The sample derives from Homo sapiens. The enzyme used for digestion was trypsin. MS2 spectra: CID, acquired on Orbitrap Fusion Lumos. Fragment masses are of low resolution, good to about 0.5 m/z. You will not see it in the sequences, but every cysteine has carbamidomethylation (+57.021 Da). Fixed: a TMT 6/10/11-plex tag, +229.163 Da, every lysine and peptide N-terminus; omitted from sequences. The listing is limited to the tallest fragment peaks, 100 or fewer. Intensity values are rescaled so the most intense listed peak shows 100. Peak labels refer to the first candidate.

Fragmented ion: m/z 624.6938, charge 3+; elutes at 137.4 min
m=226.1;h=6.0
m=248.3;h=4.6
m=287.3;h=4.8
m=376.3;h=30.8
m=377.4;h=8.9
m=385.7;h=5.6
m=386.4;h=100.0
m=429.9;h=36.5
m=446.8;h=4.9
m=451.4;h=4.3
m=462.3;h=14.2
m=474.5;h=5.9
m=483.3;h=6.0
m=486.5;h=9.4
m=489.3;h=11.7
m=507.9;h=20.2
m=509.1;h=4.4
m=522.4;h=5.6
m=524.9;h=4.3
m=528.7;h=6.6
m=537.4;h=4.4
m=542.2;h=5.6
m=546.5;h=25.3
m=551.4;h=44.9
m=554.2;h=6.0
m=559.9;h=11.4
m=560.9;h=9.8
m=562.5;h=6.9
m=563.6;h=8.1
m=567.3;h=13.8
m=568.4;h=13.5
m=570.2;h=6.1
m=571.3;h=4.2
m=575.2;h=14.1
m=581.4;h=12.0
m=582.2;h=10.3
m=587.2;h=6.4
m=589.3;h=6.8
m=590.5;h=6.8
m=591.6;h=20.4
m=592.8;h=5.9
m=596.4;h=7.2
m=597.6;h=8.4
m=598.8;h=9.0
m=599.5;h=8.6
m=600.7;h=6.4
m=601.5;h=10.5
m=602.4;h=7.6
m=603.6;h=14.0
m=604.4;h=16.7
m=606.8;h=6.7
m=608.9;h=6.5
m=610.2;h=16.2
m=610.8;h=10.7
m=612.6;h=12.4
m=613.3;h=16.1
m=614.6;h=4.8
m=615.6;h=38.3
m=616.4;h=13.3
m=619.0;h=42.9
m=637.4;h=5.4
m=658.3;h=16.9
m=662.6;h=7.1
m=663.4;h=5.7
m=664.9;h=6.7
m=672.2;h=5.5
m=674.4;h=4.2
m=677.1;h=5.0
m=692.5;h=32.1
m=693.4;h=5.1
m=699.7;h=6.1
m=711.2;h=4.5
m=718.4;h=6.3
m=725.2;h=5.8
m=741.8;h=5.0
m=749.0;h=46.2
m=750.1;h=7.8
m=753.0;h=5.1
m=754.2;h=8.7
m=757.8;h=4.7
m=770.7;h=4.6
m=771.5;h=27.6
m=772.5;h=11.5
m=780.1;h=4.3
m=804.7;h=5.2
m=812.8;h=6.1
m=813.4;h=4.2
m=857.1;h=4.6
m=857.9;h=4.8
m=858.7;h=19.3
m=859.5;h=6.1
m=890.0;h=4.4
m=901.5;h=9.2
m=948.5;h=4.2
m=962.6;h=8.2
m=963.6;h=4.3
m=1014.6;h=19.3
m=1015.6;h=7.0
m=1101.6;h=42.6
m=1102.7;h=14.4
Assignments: 376.3 (y1), 489.3 (y2), 546.5 (y3), 771.5 (y5), 386.4 (y5++), 858.7 (y6), 429.9 (y6++), 486.5 (y7++), 559.9 (y8++), 901.5 (b5), 1014.6 (b6), 507.9 (b6++), 1101.6 (b7), 551.4 (b7++), 692.5 (b10++), 619.0 (p-H2O+++), 772.5 (y5 isotope), 859.5 (y6 isotope), 1015.6 (b6 isotope), 1102.7 (b7 isotope)
Top hit: FDVYFISPQGLK
How sure: confident, 99%
Modified residues: only the fixed ones; Molecular formula: C85[13C]8H140N16[15N]2O22; Protein: Methyl-CpG-binding domain protein 4 (MBD4, O95243); Residues: 106-117; Residues the ladder does not order: F1-Y4, P8-Q9